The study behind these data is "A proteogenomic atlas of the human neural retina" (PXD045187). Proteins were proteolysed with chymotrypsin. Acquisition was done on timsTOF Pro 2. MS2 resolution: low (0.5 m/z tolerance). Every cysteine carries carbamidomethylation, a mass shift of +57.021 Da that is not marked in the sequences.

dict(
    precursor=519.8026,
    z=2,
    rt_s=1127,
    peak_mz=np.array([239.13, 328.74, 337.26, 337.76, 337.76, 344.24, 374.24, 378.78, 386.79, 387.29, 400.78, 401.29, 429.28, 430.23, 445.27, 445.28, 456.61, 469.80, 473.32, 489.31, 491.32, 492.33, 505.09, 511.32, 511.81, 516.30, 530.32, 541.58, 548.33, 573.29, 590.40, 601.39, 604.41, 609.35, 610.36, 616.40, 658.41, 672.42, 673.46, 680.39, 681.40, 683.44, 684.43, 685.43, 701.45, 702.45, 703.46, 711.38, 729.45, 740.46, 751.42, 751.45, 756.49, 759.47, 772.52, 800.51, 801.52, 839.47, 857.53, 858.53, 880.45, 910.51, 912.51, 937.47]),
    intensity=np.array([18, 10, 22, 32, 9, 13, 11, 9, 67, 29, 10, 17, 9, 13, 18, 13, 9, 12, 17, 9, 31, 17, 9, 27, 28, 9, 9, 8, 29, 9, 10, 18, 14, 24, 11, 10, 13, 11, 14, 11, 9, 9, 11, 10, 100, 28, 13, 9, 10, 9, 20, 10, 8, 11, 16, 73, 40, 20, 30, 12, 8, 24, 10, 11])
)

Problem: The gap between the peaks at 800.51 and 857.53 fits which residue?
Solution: The observed gap, 57.02, agrees with the residue mass of glycine (G), 57.02.

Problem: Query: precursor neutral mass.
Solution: Mass (neutral) 1037.591 Da, computed as (m/z − 1.00728) × 2.

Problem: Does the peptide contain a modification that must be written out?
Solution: No, nothing to report.

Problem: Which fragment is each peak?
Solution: {"y2 +GY": 239.13, "y5 +PIV": 548.33, "y6 +Y": 711.38, "y7 +K": 839.47, "y8 +A": 910.51, "b4": 491.32, "b6 +PI": 701.45, "b7 +V": 800.51, "b8 +G": 857.53, "b4-18": 473.32, "b6-18": 683.44, "b6-17": 684.43, "b6 iso1": 702.45, "b7 iso1": 801.52, "b8 iso1": 858.53}

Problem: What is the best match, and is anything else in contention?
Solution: KAKYPIVGY
Chance of being right: 99%

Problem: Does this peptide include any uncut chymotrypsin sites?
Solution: Missed cleavages: none.

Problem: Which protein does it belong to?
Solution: Neudesin (NENF, Q9UMX5), residues 134 to 142.